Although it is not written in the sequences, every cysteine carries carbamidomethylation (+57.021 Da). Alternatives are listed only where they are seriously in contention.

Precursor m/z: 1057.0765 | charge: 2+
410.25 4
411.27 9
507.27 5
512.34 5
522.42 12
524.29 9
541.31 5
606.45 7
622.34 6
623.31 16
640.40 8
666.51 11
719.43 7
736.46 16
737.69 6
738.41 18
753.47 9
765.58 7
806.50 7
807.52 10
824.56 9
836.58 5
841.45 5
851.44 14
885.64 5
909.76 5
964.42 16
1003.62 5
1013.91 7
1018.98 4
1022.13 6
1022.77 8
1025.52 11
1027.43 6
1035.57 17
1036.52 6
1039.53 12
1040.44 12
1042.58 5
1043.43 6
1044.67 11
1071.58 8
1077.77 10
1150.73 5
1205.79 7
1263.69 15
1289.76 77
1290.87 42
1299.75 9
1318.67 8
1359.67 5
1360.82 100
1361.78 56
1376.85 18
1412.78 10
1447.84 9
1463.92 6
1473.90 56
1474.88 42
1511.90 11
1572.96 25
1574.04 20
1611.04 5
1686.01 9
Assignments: 666.51 -> y5 | 765.58 -> y6 +V | 836.58 -> y7 +A | 1289.76 -> y11 | 1360.82 -> y12 +A | 1473.90 -> y13 +I | 1572.96 -> y14 +V | 1686.01 -> y15 +L | 541.31 -> b5 | 640.40 -> b6 +V | 753.47 -> b7 +I | 824.56 -> b8 +A | 1035.57 -> b10 +PN | 1447.84 -> b14 | 1611.04 -> b15 +Y | 410.25 -> b4-H2O | 411.27 -> b4-NH3 | 524.29 -> b5-NH3 | 622.34 -> b6-H2O | 623.31 -> b6-NH3 | 736.46 -> b7-NH3 | 806.50 -> b8-H2O | 807.52 -> b8-NH3 | 1036.52 -> b10 isotope | 1290.87 -> y11 isotope | 1361.78 -> y12 isotope | 1474.88 -> y13 isotope | 1574.04 -> y14 isotope
Peptide: QNNALVIAPNELAVYLGWK [0.98]
Modified residues: none; Elemental formula: C98H153N25O27; Monoisotopic mass: 2112.1368 Da; Precursor error: +0.8 ppm; Explained intensity: 66%; Cleavages seen: 10 of 18; Taxon: Bacillus subtilis

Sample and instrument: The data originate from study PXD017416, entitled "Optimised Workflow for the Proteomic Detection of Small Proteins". This sample is of Bacillus subtilis subsp. subtilis str. 168 origin. Sample conditions: strain: 168 trp+; material: cells; extract: Lys-C digest; method: LTQ Orbitrap Elite, CID. Frag. method: CID. Low-resolution MS/MS; allow 0.5 m/z on fragment masses.